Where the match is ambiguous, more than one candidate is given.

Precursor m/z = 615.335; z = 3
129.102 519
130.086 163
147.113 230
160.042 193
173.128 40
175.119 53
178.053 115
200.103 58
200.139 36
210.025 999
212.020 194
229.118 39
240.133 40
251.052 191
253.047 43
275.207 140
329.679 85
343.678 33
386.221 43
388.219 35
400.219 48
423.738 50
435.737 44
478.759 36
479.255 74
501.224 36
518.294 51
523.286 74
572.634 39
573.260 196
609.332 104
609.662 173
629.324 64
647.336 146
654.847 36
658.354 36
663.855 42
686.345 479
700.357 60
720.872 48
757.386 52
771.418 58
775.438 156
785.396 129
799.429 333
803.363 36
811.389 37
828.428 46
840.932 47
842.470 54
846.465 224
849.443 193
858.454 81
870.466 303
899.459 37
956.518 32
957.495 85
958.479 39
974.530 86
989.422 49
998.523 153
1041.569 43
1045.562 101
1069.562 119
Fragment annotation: 147.113 = y1, 275.207 = y2, 518.294 = y4, 647.336 = y5, 775.438 = y6, 388.219 = y6^2, 846.465 = y7, 423.738 = y7^2, 974.530 = y8, 1045.562 = y9, 523.286 = y9^2, 573.260 = b5, 686.345 = b6, 343.678 = b6^2, 799.429 = b7, 400.219 = b7^2, 870.466 = b8, 435.737 = b8^2, 998.523 = b9, 1069.562 = b10, 663.855 = b12^2, 720.872 = b13^2, 785.396 = b14^2, 849.443 = b15^2, 129.102 = y1-H2O, 130.086 = y1-NH3, 629.324 = y5-H2O, 956.518 = y8-H2O, 957.495 = y8-NH3, 478.759 = y8-H2O^2, 479.255 = y8-NH3^2, 654.847 = b12-H2O^2, 840.932 = b15-NH3^2, 658.354 = a6, 842.470 = a8, 1041.569 = a10, 609.332 = parent-H2O^3, 609.662 = parent-NH3^3, 200.103 = internal AQ, 200.139 = internal AK
Sequence: ASREEILAQAKENEKK
Probability correct: 99%
Calculated mass: 1842.9799 Da
Explained intensity: 66%
Bond coverage: 11 of 15
Protein's organism: Homo sapiens
Measured neutral mass: 1842.983 Da
Order not fixed by the main ion series: A1-E5

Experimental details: The origin of the sample is Homo sapiens. Experimental condition: material: lung tissue; clinical group: adjacent non-malignant lung tissue; method: nanoLC-MS/MS, Q Exactive Plus, data-dependent, label-free. Peptides were generated by digestion with trypsin. The peptide ions were fragmented by HCD.